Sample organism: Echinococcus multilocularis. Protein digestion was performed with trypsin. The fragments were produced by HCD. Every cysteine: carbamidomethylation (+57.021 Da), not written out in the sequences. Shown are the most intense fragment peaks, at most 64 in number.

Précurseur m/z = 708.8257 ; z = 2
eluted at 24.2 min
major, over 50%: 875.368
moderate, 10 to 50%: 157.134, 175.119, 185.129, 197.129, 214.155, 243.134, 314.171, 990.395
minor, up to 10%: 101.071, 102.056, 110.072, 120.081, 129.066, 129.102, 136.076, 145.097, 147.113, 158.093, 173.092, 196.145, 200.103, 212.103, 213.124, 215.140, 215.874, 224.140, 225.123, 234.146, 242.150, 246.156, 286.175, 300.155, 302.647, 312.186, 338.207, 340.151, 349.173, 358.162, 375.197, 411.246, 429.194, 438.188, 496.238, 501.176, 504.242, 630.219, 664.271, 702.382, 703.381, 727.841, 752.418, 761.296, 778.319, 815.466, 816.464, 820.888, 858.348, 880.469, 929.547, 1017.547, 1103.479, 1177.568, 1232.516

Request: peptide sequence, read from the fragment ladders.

The neutral mass of the precursor (m/z 708.8257, 2+) is 1415.637 Da.

y series, read from the C-terminus, starting from water plus a proton (19.018):
y1 175.119: +156.101 = R
y2 246.156: +71.037 = A
y3 375.197: +129.041 = E
y4 504.242: +129.045 = E
y5 664.271: +160.029 = C(+57.02)
y6 778.319: +114.048 = N
y7 875.368: +97.049 = P
y8 990.395: +115.027 = D
y9 1103.479: +113.084 = L/I
y10 1232.516: +129.037 = E
Intact peptide (MH+) less the final y ion: 184.13 = a gap that fits A + L/I (order open)

Here is the b series, read from the N-terminus and starting from a proton (1.007):
b2 185.129: +184.122 = a gap that fits A + L/I (order open)
b3 314.171: +129.042 = E

That gives [184.122]ELDPNCEEAR; these steps do not settle the rest. L stands for leucine or isoleucine, which have the same mass.

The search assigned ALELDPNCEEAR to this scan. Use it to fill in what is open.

- AL: calculated 184.121, observed 184.122
Its calculated mass is 1415.635 Da, and the precursor gives 1415.637.

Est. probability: 99%
Peak identities: 102.056: immonium E | 157.134: a2 | 158.093: y1-NH3 | 175.119: y1 | 185.129: b2 | 212.103: int. PN | 215.140: int. LE-CO | 225.123: int. LE-H2O | 243.134: int. LE | 246.156: y2 | 286.175: a3 | 314.171: b3 | 340.151: int. ELD-H2O | 358.162: int. ELD | 375.197: y3 | 438.188: y7++ | 501.176: int. PNCE | 504.242: y4 | 630.219: int. PNCEE | 664.271: y5 | 761.296: y6-NH3 | 778.319: y6 | 858.348: y7-NH3 | 875.368: y7 | 990.395: y8 | 1103.479: y9 | 1232.516: y10